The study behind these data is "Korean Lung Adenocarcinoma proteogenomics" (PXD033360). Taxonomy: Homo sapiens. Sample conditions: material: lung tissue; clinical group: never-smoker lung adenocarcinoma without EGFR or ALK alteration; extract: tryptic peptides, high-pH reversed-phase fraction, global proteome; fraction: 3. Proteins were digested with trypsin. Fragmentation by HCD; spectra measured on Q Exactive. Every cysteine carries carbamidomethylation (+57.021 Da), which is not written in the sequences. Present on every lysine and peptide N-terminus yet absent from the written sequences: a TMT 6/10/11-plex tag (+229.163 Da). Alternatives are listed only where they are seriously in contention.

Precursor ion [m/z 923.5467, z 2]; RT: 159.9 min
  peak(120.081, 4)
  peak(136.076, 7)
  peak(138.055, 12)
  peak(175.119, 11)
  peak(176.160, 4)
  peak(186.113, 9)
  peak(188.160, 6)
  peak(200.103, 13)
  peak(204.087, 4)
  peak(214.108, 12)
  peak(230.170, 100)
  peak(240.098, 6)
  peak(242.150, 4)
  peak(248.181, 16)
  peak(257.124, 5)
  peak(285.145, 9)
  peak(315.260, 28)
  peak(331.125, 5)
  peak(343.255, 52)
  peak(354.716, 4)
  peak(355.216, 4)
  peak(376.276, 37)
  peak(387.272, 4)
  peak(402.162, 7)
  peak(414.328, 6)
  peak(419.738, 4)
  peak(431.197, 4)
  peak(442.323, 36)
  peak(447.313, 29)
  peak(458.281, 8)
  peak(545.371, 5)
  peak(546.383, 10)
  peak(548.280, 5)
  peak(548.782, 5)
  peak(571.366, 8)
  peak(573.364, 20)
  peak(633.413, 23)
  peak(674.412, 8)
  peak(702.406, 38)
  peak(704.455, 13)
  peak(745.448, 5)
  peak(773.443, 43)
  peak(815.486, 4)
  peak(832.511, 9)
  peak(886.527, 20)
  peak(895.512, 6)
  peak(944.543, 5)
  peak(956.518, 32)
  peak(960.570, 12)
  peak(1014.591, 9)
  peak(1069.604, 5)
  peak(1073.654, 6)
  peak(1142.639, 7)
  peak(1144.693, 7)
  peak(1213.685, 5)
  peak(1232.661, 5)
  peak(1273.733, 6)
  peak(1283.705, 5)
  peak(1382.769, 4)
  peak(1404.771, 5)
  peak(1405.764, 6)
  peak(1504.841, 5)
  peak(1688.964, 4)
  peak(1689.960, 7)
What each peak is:
y1 +K: 376.276
y2 +A: 447.313
y3 +V: 546.383
y4 +S: 633.413
y5 +A: 704.455
y6 +Q: 832.511
y7 +Q: 960.570
y8 +I: 1073.654
y9 +A: 1144.693
y10 +E: 1273.733
y11 +M: 1404.771
b1 +I: 343.255
b2 +V: 442.323
b3 +M: 573.364
b4 +E: 702.406
b5 +A: 773.443
b6 +I: 886.527
b7 +Q: 1014.591
b8 +Q: 1142.639
b9 +A: 1213.685
y6-NH3: 815.486
b11-NH3: 1382.769
a1: 315.260
a2: 414.328
a3: 545.371
a4: 674.412
a5: 745.448
internal-QA: 200.103
internal-IQ: 242.150
internal-QQ: 257.124
internal-VMEA: 431.197
whole tag: 230.170
y11 isotope: 1405.764
Peptide call: IVMEAIQQASVAK
Estimated confidence: 99%
Next best: nothing close
PTMs: only the fixed ones | Elemental formula: C76[13C]8H146N18[15N]2O23S | Matched intensity: 72% | Backbone bonds with an ion: 12 of 12 | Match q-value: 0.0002 | From protein: Polyribonucleotide nucleotidyltransferase 1, mitochondrial (PNPT1, Q8TCS8) | Position in protein: 570-582 | Species: Homo sapiens | Observed mass: 1845.079 Da